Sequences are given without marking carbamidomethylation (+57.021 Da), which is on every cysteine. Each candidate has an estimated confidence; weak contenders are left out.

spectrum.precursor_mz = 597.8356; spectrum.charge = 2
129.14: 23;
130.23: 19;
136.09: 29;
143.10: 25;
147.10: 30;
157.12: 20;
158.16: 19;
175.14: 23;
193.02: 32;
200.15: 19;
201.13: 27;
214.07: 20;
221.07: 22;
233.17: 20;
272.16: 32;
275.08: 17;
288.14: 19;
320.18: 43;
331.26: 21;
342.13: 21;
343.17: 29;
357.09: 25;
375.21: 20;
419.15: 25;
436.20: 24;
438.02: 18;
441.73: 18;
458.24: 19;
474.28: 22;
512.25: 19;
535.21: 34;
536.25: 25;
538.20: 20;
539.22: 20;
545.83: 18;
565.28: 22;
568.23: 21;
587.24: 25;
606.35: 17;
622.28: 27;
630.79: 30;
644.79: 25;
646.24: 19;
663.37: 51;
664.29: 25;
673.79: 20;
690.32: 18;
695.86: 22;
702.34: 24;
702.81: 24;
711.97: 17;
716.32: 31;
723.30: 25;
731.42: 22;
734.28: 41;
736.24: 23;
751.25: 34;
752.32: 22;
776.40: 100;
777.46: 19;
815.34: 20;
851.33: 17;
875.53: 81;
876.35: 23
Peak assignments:
776.40  y6
875.53  y7
663.37  y5
320.18  b3
535.21  y4
193.02  a2
136.09  Imm-Y
419.15  b4 or y3-NH3
664.29  y5 iso1
436.20  y3
175.14  y1
876.35  y7 iso1
221.07  b2
157.12  y1-H2O
777.46  y6 iso1
Interpretation: GYVVLQVNFR, confident, 99%
Modified residues: none; Calculated monoisotopic mass: 1193.6557 Da; Precursor error: +0.8 ppm; Share of listed intensity explained: 33%; Cleavages seen: 7 of 9; Source protein: Peptidase S9, prolyl oligopeptidase active site region (Tery_2052, Q113N1); Location: 414-423; Protein's organism: Trichodesmium erythraeum; Order not fixed by the main ion series: G1-Y2, N8-F9

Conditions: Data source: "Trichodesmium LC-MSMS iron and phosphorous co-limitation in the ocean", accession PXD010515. Organism: Trichodesmium erythraeum IMS101. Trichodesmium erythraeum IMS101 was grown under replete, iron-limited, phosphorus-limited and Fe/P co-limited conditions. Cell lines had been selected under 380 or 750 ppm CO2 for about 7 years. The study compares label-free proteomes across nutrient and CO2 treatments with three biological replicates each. The sample: strain: IMS101. The peptides result from digestion with trypsin. The mass spectrometer was Orbitrap Fusion. Fragment masses are of low resolution, good to about 0.5 m/z.